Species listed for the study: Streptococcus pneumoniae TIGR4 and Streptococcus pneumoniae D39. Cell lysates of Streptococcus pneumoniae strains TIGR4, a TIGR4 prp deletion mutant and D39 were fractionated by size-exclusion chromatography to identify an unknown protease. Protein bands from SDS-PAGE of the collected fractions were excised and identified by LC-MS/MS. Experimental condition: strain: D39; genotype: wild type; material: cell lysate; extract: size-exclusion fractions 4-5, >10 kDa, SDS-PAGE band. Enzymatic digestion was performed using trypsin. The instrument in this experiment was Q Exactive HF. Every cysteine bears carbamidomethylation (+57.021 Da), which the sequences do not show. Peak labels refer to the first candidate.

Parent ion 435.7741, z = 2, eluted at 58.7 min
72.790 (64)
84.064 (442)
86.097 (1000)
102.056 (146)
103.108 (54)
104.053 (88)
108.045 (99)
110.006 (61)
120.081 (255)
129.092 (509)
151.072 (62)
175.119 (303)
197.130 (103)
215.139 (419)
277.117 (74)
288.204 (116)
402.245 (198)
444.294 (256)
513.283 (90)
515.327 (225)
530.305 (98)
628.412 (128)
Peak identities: 175.119: y1, 444.294: y4, 515.327: y5, 628.412: y6, 102.056: a1, 215.139: a2, 86.097: L/I immonium
Suggested sequence: EIIAGLVR
Confidence: more likely than not, 70%
Next best: EILINIR - less likely, 15%
Another sequence also explains some of the peaks.
Precursor neutral mass: 869.534 Da